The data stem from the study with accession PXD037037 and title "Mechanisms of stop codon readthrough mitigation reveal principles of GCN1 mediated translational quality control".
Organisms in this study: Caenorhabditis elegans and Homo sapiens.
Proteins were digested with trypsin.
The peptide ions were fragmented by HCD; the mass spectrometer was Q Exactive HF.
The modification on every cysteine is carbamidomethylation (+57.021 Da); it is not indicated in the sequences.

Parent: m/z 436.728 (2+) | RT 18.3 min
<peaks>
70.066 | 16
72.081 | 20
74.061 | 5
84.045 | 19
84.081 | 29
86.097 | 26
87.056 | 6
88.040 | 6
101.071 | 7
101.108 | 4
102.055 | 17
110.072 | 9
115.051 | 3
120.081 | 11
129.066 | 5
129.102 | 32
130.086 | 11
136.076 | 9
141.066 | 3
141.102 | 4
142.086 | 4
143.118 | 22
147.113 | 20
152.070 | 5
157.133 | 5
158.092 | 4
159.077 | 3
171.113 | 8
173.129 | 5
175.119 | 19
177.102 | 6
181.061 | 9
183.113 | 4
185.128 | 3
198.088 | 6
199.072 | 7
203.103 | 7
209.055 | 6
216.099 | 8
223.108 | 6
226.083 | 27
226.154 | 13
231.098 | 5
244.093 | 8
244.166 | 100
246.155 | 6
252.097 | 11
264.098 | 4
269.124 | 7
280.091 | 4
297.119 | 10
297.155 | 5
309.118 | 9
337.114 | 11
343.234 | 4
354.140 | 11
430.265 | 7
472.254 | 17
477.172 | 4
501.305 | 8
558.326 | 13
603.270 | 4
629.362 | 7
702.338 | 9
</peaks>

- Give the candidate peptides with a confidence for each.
  ENAGASVPK
Match probability: 0.99

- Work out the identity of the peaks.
  147.11	y1
244.17	y2
343.23	y3
430.27	y4
501.31	y5
558.33	y6
629.36	y7
244.09	b2
129.10	y1-H2O
130.09	y1-NH3
226.15	y2-H2O
226.08	b2-H2O
297.12	b3-H2O
354.14	b4-H2O
102.06	a1
216.10	a2
101.07	internal-AG-CO
129.07	internal-AG
141.07	internal-AS-H2O
159.08	internal-AS
70.07	immonium P
72.08	immonium V
84.05	immonium E-H2O
84.08	immonium K-NH3
87.06	immonium N
101.11	immonium K